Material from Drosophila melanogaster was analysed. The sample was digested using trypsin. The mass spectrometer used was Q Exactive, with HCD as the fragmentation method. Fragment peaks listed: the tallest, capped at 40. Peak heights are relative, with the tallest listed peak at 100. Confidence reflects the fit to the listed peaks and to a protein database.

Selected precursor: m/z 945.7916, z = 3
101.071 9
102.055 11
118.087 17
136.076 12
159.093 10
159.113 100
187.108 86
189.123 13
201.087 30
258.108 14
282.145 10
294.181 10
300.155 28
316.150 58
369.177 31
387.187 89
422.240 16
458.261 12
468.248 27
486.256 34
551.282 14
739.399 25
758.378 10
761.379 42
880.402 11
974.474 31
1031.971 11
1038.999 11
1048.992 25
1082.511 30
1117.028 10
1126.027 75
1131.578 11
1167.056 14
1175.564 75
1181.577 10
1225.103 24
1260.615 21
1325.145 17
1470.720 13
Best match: no peptide assigned
Neutral mass: 2834.353 Da